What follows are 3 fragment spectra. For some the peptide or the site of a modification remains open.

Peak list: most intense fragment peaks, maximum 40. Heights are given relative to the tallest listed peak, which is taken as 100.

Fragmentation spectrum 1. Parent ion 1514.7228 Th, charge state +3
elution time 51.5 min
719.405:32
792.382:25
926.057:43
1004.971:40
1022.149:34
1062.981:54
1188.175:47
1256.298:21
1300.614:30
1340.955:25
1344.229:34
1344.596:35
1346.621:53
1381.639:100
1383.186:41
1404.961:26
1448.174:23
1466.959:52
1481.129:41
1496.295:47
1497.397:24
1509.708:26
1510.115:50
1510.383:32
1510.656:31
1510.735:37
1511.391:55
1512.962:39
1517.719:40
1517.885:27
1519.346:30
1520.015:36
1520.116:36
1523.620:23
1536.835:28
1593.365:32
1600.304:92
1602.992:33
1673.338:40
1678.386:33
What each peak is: 719.405 [y6], 1344.596 [b12]
Proposed peptides:
1. EAMQQADDWLGVPQVIAPEEIVDPNVDEHSVM(+15.99)TYLSQFPK 55%
2. EAM(+15.99)QQADDWLGVPQVIAPEEIVDPNVDEHSVMTYLSQFPK 5%

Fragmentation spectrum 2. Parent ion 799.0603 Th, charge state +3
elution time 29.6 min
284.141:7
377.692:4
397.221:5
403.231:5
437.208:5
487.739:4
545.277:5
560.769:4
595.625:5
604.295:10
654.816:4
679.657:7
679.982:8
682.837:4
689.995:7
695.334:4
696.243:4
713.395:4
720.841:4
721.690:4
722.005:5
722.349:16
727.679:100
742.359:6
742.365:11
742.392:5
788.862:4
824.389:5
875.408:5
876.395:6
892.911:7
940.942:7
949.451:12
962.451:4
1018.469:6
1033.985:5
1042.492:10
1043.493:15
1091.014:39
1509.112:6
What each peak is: 397.221 [int(IPW)], 403.231 [y3], 437.208 [y7(2+)], 487.739 [y8(2+)], 695.334 [y17(3+)], 727.679 [y18(3+)], 742.365 [y6], 892.911 [y15(2+)], 940.942 [y16-NH3(2+)], 949.451 [y16(2+)], 1033.985 [y17-NH3(2+)], 1042.492 [y17(2+)], 1091.014 [y18(2+)]
Proposed peptides:
1. TIPWLENRAPENTMHAMQQK 90%
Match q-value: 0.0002
Stretches of unproven order: T1-I2, E6-N12, H15-M17, Q18-K20

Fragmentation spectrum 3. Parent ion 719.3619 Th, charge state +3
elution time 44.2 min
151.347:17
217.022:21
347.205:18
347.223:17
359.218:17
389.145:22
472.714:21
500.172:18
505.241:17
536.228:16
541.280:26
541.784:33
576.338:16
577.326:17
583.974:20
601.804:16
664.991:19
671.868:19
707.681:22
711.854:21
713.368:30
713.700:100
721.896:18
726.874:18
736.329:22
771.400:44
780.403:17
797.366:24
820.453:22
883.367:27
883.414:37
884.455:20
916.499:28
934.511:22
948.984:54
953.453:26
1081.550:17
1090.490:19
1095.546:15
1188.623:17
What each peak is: 347.223 [y3], 389.145 [b3], 500.172 [b4-NH3], 541.280 [y10(2+)], 541.784 [y10(2+) 13C], 713.368 [prec-H2O(3+)], 726.874 [y13-NH3(2+)], 797.366 [b7-H2O], 820.453 [y15(2+)], 884.455 [y16(2+)], 948.984 [y17(2+)], 953.453 [y9], 1081.550 [y10]
Proposed peptides:
1. QMEQVAQFLKAAEDYGVTK 90%
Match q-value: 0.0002
Stretches of unproven order: Q1-M2, V5-L9, A11-G16, V17-K19

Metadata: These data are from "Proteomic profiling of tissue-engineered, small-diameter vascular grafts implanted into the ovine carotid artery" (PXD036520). The sample was taken from Ovis aries. The proteins underwent trypsin digestion. Instrument: timsTOF Pro.